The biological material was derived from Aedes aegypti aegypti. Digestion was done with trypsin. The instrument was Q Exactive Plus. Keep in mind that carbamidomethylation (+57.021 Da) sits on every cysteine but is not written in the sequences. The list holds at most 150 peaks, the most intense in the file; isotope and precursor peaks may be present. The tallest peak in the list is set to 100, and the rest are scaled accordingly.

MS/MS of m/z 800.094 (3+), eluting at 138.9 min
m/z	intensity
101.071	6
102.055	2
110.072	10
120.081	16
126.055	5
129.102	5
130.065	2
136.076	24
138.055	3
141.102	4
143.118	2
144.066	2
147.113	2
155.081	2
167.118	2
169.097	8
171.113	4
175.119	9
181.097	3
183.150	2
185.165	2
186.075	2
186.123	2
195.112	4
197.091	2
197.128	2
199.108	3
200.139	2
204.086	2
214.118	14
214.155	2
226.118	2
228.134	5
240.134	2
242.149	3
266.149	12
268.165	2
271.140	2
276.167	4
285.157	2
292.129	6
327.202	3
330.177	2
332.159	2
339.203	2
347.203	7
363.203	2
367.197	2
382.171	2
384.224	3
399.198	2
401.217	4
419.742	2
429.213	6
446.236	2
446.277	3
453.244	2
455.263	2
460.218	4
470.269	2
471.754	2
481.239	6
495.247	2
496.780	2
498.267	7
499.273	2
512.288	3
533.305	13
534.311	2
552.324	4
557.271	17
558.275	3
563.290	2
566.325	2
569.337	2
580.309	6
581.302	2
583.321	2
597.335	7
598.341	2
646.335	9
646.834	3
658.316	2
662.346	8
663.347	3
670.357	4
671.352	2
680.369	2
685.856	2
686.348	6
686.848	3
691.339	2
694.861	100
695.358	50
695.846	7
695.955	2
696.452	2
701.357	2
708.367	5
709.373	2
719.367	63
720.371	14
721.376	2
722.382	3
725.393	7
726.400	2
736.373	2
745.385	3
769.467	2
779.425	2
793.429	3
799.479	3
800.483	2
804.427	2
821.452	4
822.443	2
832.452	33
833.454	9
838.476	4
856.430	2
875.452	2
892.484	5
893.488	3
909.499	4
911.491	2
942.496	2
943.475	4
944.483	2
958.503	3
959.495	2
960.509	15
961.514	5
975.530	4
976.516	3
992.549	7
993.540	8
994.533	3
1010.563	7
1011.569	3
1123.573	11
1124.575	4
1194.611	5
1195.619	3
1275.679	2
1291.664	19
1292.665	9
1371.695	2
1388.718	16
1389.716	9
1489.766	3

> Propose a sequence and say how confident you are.
VNIGNVQLATPPAYQLGESVATR
P(correct): 99%

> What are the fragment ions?
694.861 y13^2+; 719.367 y7; 695.358 y13^2+ iso1; 832.452 y8; 136.076 immonium Y; 1291.664 y12; 557.271 internal PPAYQ; 1388.718 y13; 960.509 y9; 214.118 b2; 720.371 y7 iso1; 533.305 y5; 266.149 internal PPA; 1123.573 y10; 1389.716 y13 iso1; 1292.665 y12 iso1; 833.454 y8 iso1; 646.335 y12^2+; 175.119 y1; 993.540 b10-17; 662.346 y6; 169.097 internal PA; 1010.563 b10; 725.393 b7; 597.335 b6; 992.549 b10-18; 498.267 b5; 347.203 y3; 686.348 y13-17^2+; 580.309 b6-17; 429.213 internal PPAY; 292.129 internal YQ; 481.239 b5-17; 101.071 immonium Q; 708.367 b7-17; 961.514 y9 iso1; 1194.611 y11; 892.484 b9-17; 228.134 internal NI; 670.357 internal PPAYQL; 943.475 y9-17; 838.476 b8; 171.113 internal IG; 141.102 internal PA-28; 460.218 internal PAYQ; 821.452 b8-17; 276.167 y2; 1124.575 y10 iso1; 195.112 internal PP; 646.834 y12^2+ iso1; 558.275 internal PPAYQ iso1; 384.224 b4; 446.277 y4; 199.108 internal TP; 663.347 y6 iso1; 242.149 internal QL; 893.488 b9-17 iso1; 686.848 y13-17^2+ iso1; 745.385 y14^2+; 1195.619 y11 iso1; 181.097 internal TP-18; 1011.569 b10 iso1; 327.202 b3; 1489.766 y14; 367.197 b4-17; 399.198 internal NIGN; 471.754 y9-18^2+; 534.311 y5 iso1; 569.337 a6; 701.357 y7-18; 271.140 internal GNV; 200.139 internal NI-28; 186.123 a2; 102.055 immonium E; 1371.695 y13-17; 685.856 y13-18^2+; 332.159 internal PAY; 455.263 internal NVQL; 944.483 y9-17 iso1; 197.091 b2-17; 726.400 b7 iso1; 167.118 internal PP-28; 721.376 y7 iso2; 598.341 b6 iso1; 499.273 b5 iso1; 709.373 b7-17 iso1; 942.496 y9-18; 330.177 y3-17; 285.157 internal NIG; 143.118 internal IG-28; 214.155 internal QL-28; 470.269 a5